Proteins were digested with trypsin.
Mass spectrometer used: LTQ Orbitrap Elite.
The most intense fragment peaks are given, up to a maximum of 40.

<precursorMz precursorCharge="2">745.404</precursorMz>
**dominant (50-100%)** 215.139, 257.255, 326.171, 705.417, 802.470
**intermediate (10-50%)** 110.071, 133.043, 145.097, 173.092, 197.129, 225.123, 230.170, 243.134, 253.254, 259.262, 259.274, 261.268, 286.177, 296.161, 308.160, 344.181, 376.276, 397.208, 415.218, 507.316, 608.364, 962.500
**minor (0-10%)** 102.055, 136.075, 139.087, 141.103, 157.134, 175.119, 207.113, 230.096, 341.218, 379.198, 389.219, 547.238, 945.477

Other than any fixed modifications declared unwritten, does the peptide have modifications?
Yes (carbamidomethylation on C6 and a TMT 6/10/11-plex tag on K11).

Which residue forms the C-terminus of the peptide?
Lysine, written K.

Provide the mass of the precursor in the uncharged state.
The value is 1488.793 Da, the product of (m/z − 1.00728) and 2.

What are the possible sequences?
EITALC[+57.0215]PPTMK[+229.1629]
Match confidence: firm, 99%

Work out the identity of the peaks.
{"376.276": "y1", "507.316": "y2", "608.364": "y3", "705.417": "y4", "802.470": "y5", "962.500": "y6", "243.134": "b2", "344.181": "b3", "415.218": "b4", "945.477": "y6-NH3", "225.123": "b2-H2O", "326.171": "b3-H2O", "397.208": "b4-H2O", "102.055": "a1", "215.139": "a2", "145.097": "int. TA-CO", "173.092": "int. TA", "286.177": "int. ITA", "296.161": "int. PPT", "133.043": "imm(C(cam))", "230.170": "tag ion"}